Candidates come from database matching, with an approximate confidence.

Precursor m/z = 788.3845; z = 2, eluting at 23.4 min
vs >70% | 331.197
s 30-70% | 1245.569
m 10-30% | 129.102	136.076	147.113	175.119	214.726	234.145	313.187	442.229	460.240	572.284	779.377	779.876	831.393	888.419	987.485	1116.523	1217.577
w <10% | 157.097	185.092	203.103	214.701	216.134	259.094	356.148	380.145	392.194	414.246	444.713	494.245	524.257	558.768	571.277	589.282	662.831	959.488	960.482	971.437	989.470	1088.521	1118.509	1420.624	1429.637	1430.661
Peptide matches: {"RGISSSNEGVEEPSK": 0.99}
PTMs: none
Calculated monoisotopic mass: 1574.7536 Da
Share of listed intensity explained: 78%
Cleavages seen: 8 of 14
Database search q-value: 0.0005
Species: Mus musculus
Order taken from the database: R1-S4, S5-E8
Peak assignments:
y3: 331.197
b12: 1245.569
prec-NH3^2+: 779.876
b11: 1116.523
y1: 147.113
y1-H2O: 129.102
b10: 987.485
y4-H2O: 442.229
a12: 1217.577
y2: 234.145
prec-H2O^2+: 779.377
y4: 460.240
b9: 888.419
y3-H2O: 313.187
b8: 831.393
y5: 589.282
internal-PS: 185.092
y2-H2O: 216.134
internal-GV: 157.097
internal-EE: 259.094
b9^2+: 444.713
a10: 959.488
b11^2+: 558.768
b4: 414.246
b6-NH3: 571.277
y9-NH3: 971.437
b10^2+: 494.245
internal-EEP: 356.148

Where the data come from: Sampled organism(s): Mus musculus. Proteins were cut into peptides with trypsin. The instrument was Q Exactive HF-X, and the fragmentation method was HCD.